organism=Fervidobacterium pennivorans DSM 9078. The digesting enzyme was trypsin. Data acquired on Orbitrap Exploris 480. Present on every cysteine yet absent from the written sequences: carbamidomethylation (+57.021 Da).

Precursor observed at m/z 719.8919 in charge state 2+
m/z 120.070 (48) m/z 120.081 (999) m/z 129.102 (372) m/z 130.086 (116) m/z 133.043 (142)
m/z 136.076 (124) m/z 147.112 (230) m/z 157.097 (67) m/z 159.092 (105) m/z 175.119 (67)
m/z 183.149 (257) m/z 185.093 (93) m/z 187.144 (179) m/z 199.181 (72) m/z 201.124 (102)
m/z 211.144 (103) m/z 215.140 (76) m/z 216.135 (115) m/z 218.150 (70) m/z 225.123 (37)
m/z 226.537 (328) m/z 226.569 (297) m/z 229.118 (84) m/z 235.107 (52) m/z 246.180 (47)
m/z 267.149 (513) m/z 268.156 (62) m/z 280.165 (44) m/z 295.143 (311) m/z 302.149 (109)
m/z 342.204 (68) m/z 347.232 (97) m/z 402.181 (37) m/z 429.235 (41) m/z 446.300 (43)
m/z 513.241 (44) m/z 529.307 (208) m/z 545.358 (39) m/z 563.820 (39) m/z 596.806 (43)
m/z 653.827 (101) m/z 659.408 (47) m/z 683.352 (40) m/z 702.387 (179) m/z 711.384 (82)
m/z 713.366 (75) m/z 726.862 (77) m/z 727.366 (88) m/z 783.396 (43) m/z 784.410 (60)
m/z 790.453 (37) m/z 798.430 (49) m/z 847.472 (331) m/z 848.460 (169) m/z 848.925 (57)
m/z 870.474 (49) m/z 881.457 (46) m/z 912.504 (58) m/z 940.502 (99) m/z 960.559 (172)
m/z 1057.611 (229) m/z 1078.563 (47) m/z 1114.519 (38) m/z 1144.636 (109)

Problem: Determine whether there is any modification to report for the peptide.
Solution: Nope.

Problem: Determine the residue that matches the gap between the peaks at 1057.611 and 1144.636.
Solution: The two peaks differ by 87.025; this matches serine (S), residue mass 87.032.

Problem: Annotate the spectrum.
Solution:
ion	m/z
y1	147.112
y2	246.180
y3	347.232
y4	446.300
y5	545.358
y6	659.408
y7	790.453
y8	847.472
y9	960.559
y10	1057.611
y10++	529.307
y11	1144.636
b2	295.143
y1-H2O	129.102
y1-NH3	130.086
y11-H2O++	563.820
a2	267.149
precursor-NH3++	711.384
SP-CO internal	157.097
PL-CO internal	183.149
SP internal	185.093
VT internal	201.124
PL internal	211.144
FS internal	235.107
GMNV internal	402.181
imm(F)	120.081

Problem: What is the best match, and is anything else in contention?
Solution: FFSPLGMNVVTVK
P(correct): 99%

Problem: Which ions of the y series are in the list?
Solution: y1, y2, y3, y4, y5, y6, y7, y8, y9, y10 and y11.

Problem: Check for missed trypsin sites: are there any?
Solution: None were missed.

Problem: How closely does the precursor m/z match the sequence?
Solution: The theoretical m/z is 719.8918, which gives an error of +0.2 ppm.

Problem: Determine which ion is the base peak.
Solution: The identity of the m/z 120.081 peak is imm(F): the immonium ion of phenylalanine.